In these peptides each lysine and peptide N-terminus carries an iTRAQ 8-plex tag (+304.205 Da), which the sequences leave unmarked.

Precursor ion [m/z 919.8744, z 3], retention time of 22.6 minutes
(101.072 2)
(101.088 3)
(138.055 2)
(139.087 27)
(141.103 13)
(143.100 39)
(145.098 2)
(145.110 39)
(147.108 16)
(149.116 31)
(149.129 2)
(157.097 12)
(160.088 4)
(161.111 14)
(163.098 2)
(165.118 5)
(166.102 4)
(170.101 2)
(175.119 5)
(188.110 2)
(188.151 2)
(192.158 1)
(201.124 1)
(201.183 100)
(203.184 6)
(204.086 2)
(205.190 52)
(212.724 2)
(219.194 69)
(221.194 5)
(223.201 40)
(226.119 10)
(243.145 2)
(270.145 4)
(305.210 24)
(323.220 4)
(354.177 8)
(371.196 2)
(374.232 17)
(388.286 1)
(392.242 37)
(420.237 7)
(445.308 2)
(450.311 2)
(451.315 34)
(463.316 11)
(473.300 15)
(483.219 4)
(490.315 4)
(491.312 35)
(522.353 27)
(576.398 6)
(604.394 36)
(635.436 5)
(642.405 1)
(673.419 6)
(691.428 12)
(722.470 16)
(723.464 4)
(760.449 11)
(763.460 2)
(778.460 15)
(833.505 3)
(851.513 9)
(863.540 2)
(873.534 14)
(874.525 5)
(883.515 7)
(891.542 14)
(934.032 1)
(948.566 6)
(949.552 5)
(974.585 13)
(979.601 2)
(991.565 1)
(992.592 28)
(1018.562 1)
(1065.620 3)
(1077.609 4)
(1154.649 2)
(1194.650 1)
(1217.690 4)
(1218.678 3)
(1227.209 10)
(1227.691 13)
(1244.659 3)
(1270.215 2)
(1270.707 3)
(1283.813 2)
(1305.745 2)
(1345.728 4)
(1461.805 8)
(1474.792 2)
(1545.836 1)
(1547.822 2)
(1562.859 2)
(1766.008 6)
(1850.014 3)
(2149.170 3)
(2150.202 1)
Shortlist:
#1 SVISSITPQQEKESIAK, confident
Modified residues: only the fixed ones
Molecular formula: C100[13C]21H209N30[15N]3O38
Monoisotopic mass: 2756.6052 Da
Matched intensity: 40%
Bonds covered: 14 of 16
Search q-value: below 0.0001
Source protein: ATP synthase subunit b (A0A3Q1FXG5)
Protein positions: 218-234
Peak assignments:
451.315,y1
522.353,y2
635.436,y3
722.470,y4
851.513,y5
1283.813,y6
642.405,y6²⁺
1766.008,y10
883.515,y10²⁺
934.032,y11²⁺
1077.609,y14²⁺
392.242,b1
491.312,b2
604.394,b3
691.428,b4
778.460,b5
891.542,b6
992.592,b7
1217.690,b9
1474.792,b11
1018.562,b13²⁺
833.505,y5-H2O
874.525,y10-H2O²⁺
1850.014,y11-NH3
473.300,b2-H2O
673.419,b4-H2O
760.449,b5-H2O
873.534,b6-H2O
974.585,b7-H2O
463.316,a2
576.398,a3
863.540,a6
354.177,int. PQQ
483.219,int. PQQE
101.072,Q immonium
305.210,whole tag

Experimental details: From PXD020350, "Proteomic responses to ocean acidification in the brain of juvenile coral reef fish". Sample species: Acanthochromis polyacanthus. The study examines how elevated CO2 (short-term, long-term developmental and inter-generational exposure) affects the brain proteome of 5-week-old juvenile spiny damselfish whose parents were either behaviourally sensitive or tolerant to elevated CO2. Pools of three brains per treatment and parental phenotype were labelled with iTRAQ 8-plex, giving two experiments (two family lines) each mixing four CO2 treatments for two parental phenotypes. Sample conditions: material: whole brain; time: juvenile, 5 weeks old; extract: protein, tryptic peptides, SCX fractionated; mixed channels: control and elevated CO2 (short-term, long-term, inter-generational) for sensitive and tolerant parental phenotypes. The digest was prepared with trypsin. These spectra were measured on Q Exactive HF.